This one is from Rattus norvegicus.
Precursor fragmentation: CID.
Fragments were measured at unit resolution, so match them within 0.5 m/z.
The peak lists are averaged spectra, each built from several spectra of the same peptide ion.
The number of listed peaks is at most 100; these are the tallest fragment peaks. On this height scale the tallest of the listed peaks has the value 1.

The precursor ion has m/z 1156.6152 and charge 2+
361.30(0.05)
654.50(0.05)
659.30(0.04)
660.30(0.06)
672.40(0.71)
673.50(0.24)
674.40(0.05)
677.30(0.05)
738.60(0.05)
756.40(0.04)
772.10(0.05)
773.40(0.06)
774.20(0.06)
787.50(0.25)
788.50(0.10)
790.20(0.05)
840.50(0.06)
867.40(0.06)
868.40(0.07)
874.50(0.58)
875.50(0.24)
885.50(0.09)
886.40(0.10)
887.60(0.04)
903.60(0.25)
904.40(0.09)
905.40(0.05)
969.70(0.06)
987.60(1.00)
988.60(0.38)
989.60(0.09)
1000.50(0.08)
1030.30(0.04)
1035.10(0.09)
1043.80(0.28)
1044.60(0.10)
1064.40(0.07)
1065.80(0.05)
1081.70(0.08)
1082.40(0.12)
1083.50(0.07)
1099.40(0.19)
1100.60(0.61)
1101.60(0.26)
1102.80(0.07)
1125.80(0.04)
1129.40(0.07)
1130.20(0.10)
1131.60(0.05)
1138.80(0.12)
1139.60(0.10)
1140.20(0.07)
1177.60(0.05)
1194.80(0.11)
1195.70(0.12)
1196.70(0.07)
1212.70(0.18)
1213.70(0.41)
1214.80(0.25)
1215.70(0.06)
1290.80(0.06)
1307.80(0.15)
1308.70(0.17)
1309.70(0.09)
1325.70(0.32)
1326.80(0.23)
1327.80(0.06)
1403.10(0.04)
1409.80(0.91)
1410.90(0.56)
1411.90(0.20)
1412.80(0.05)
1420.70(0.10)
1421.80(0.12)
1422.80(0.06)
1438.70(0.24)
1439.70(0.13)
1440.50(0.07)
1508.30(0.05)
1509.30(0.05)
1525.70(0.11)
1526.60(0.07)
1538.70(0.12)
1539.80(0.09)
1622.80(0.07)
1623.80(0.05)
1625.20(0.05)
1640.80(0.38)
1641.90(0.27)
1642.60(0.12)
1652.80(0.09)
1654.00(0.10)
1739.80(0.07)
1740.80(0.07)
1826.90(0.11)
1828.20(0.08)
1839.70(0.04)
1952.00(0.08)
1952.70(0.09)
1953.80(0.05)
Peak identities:
361.30  y3 +VDK
672.40  y6 +PTL
787.50  y7 +D
874.50  y8 +S
987.60  y9 +L
1100.60  y10 +L
1213.70  y11 +L
1409.80  y13 +PV
1652.80  y15 +NE
1739.80  y16 +S
1826.90  y17 +S
1043.80  y20^2 +SGD
660.30  b7
903.60  b9 +NE
1000.50  b10 +P
1099.40  b11 +V
1212.70  b12 +L
1325.70  b13 +L
1438.70  b14 +L
1525.70  b15 +S
1640.80  b16 +D
1952.00  b19 +PTL
1195.70  y11-18
756.40  b8-18
885.50  b9-18
886.40  b9-17
1308.70  b13-17
1420.70  b14-18
1421.80  b14-17
1622.80  b16-18
673.50  y6 13C
788.50  y7 13C
875.50  y8 13C
887.60  b9-17 13C
904.40  b9 13C
988.60  y9 13C
1101.60  y10 13C
1214.80  y11 13C
1309.70  b13-17 13C
1326.80  b13 13C
1410.90  y13 13C
1422.80  b14-17 13C
1439.70  b14 13C
1526.60  b15 13C
1641.90  b16 13C
1654.00  y15 13C
1740.80  y16 13C
Peptide: LISGDSSNEPVLLLSDPTLVDK
Match probability: 99%
PTMs: none
Molecular formula: C101H170N24O37
Theoretical neutral mass: 2311.2159 Da
Bonds covered: 13 of 21
Residues whose order the peaks leave open: S3-D5, N8-E9, P17-L19, V20-K22